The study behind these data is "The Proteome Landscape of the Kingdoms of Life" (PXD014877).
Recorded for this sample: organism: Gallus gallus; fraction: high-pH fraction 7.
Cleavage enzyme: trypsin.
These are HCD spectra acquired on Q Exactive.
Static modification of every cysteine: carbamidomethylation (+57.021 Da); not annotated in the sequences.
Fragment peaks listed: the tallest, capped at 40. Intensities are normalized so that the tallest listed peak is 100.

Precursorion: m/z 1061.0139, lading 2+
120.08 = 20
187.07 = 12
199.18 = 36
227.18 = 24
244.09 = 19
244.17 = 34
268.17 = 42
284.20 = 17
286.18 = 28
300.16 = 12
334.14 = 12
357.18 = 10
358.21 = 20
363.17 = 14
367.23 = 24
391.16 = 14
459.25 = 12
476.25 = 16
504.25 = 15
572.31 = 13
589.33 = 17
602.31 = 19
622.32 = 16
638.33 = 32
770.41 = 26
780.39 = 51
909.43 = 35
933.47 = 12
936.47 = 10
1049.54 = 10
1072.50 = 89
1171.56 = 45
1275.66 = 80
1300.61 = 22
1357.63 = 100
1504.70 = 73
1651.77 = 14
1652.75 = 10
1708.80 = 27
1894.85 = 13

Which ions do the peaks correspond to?
y2 +PK = 244.17, y3 +N = 358.21, y4 +T = 459.25, y5 +Y = 622.32, y7 +GT = 780.39, y8 +E = 909.43, y9 +Y = 1072.50, y10 +V = 1171.56, y11 +E = 1300.61, y12 +G = 1357.63, y13 +F = 1504.70, y14 +F = 1651.77, y15 +G = 1708.80, y17 +GE = 1894.85, b2 +IL = 227.18, b3 +G = 284.20, b10 = 1049.54, a2 = 199.18, GE internal = 187.07, GEG internal = 244.09, LGE internal = 300.16, EGF internal = 334.14, LGEG internal = 357.18, GEGF internal = 391.16, imm(F) = 120.08

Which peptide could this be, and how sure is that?
* ILGEGFFGEVYEGTYTNPK (secure)

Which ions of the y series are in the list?
y2, y3, y4, y5, y7, y8, y9, y10, y11, y12, y13, y14, y15 and y17.

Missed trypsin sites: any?
None were missed.